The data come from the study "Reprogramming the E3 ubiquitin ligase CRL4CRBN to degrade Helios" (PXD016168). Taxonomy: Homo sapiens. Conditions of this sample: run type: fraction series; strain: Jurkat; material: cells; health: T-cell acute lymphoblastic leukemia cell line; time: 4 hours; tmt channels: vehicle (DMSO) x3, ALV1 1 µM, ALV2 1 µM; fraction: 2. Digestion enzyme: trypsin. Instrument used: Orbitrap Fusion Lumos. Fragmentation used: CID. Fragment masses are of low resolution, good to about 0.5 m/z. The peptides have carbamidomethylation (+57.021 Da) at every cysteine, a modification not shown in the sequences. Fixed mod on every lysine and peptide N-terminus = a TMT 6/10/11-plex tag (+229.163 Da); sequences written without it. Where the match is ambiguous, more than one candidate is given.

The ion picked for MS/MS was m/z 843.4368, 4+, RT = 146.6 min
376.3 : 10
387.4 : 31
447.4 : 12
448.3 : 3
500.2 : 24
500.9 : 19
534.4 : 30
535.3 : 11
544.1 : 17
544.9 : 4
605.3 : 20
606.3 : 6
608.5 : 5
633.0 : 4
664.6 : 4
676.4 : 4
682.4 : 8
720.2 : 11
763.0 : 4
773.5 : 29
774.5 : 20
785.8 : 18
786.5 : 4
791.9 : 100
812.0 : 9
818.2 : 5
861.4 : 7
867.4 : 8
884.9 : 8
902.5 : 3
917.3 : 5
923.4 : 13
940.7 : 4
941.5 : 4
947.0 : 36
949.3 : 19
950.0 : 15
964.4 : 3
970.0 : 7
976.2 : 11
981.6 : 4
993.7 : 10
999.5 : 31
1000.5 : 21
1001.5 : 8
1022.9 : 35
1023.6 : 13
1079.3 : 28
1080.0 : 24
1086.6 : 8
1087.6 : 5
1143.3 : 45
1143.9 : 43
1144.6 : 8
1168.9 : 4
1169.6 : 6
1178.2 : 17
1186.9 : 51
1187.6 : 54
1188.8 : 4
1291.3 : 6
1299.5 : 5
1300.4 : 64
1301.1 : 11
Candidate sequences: {"LSVGEQPDVTHDPYEFLQSPEPAASAK": "99%"}
Modifications: only the fixed ones
Monoisotopic mass: 3369.7134 Da
Error: +1.4 ppm
Matched intensity: 42%
Cleavages seen: 12 of 26
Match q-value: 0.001
Protein match: Bromodomain-containing protein 9 (BRD9, Q9H8M2)
Species: Homo sapiens
Peak assignments: {"376.3": "y1", "387.4": "y6^2", "447.4": "y2", "448.3": "y2 13C", "500.2": "y8^2", "534.4": "y3", "535.3": "y3 13C", "544.1": "y9^2", "605.3": "y4", "606.3": "y4 13C", "664.6": "y11^2", "676.4": "y5", "773.5": "y6", "902.5": "y7", "949.3": "b15^2", "999.5": "y8", "1000.5": "y8 13C", "1022.9": "b16^2", "1079.3": "b17^2", "1086.6": "y9", "1087.6": "y9 13C", "1143.3": "b18^2", "1186.9": "b19^2"}